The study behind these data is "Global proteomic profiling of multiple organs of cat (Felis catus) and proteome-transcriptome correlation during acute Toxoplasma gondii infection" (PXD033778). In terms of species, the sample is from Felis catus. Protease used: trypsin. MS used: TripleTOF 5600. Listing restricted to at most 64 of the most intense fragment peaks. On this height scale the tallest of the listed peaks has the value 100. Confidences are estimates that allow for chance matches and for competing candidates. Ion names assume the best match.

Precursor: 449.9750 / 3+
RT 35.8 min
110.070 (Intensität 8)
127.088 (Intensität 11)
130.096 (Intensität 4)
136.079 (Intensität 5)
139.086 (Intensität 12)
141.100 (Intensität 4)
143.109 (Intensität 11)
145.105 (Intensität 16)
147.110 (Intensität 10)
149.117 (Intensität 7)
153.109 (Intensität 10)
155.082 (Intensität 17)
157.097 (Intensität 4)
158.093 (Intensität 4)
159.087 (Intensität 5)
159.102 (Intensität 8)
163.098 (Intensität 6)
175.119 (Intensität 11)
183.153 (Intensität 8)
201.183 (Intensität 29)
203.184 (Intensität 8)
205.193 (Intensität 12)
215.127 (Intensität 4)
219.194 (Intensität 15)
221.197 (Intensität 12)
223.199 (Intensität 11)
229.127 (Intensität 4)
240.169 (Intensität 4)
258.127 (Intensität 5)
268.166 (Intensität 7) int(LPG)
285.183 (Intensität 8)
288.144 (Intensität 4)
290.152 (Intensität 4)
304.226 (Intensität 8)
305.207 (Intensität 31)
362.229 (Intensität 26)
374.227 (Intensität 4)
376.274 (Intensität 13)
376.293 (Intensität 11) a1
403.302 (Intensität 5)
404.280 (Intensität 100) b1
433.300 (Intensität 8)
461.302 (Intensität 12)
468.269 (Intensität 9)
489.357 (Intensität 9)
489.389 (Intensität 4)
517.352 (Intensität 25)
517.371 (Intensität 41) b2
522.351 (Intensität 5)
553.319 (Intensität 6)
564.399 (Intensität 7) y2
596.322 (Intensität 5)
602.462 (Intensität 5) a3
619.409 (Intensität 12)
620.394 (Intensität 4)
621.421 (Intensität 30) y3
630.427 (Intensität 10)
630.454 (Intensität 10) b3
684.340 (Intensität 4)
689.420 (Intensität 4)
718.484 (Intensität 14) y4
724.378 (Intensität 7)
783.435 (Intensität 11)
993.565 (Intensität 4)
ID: [iTRAQ8plex]-VILPGLK[iTRAQ8plex]
Certainty: fair, 80%
Not ruled out: [iTRAQ8plex]-VLLPGLK[iTRAQ8plex] - speculative, 15%
I/L variants: identical fragment masses.